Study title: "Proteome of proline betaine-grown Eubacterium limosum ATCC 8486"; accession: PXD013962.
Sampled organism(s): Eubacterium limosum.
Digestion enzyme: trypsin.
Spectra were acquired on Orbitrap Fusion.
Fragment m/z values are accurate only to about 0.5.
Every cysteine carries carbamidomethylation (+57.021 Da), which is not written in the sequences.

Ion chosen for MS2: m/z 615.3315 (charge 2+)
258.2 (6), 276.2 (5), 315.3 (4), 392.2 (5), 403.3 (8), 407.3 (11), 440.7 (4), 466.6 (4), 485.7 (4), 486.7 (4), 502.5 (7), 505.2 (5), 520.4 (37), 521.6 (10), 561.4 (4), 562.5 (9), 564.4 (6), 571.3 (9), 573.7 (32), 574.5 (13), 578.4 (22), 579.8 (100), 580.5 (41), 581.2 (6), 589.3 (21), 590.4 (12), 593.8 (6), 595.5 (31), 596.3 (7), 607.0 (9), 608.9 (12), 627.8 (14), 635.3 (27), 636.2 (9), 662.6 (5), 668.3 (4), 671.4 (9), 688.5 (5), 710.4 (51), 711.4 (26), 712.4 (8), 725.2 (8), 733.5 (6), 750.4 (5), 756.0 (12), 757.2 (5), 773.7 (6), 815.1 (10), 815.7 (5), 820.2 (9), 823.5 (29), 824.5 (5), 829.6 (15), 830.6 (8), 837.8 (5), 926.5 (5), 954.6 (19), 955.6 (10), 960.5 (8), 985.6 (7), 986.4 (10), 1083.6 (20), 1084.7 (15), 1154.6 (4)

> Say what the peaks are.
276.2: y2 +EK, 407.3: y3 +M, 520.4: y4 +I, 635.3: y5 +D, 750.4: y6 +D, 960.5: y8 +PI, 595.5: b5, 710.4: b6 +D, 823.5: b7 +I, 954.6: b8 +M, 1083.6: b9 +E, 258.2: y2-18, 578.4: b5-17, 926.5: a8, 596.3: b5 M+1, 636.2: y5 M+1, 711.4: b6 M+1, 824.5: b7 M+1, 955.6: b8 M+1, 1084.7: b9 M+1

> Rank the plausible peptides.
* RLPIDDIMEK, secure, 99%